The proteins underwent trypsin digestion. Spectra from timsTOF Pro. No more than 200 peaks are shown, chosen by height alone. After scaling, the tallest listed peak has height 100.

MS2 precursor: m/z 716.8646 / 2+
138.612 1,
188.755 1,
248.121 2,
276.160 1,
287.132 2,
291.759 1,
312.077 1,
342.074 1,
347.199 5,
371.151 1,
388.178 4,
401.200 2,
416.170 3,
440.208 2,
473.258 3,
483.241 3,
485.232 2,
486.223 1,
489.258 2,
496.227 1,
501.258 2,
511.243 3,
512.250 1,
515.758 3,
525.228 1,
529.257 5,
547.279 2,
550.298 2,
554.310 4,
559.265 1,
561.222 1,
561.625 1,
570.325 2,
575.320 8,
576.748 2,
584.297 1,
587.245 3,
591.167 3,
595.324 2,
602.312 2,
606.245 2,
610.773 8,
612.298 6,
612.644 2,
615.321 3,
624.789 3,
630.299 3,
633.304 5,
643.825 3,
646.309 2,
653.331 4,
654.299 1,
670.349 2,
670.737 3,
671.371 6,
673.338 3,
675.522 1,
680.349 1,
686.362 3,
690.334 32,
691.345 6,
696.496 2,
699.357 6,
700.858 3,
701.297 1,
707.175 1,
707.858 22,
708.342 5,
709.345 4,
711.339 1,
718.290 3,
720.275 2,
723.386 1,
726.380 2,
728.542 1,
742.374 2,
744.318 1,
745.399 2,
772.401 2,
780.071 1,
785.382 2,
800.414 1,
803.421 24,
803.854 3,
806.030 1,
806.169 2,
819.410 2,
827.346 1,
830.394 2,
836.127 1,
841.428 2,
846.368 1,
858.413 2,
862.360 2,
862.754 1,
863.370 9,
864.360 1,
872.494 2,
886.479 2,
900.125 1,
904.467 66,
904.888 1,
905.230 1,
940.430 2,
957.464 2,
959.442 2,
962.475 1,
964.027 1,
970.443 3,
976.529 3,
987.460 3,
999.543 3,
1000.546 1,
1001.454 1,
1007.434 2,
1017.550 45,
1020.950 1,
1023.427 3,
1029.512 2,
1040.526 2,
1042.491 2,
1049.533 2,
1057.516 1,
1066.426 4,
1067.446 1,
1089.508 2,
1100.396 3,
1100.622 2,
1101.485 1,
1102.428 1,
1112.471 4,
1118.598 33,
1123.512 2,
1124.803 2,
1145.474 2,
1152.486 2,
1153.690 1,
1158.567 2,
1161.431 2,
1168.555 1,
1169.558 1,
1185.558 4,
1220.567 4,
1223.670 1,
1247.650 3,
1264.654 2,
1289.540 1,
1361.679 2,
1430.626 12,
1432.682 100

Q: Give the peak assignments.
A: 276.16 y2; 347.20 y3; 575.32 y5; 690.33 y6; 803.42 y7; 904.47 y8; 1017.55 y9; 1118.60 y10; 1247.65 y11; 1361.68 y13; 416.17 b5; 529.26 b6; 630.30 b7; 858.41 b9; 987.46 b10; 999.54 y9-H2O; 615.32 y11-H2O++; 643.83 y12-H2O++; 511.24 b6-H2O; 612.30 b7-H2O; 388.18 a5; 602.31 a7; 707.86 prec-H2O++; 708.34 prec-NH3++; 401.20 int. GETL; 512.25 b6-H2O isotope; 1000.55 y9-H2O isotope

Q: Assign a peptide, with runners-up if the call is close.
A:
* AGGETLTIDEVATR (0.99)

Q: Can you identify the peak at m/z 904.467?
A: At m/z 904.467 the ion is y8, which denotes the last 8 residues (TIDEVATR), charge 1+.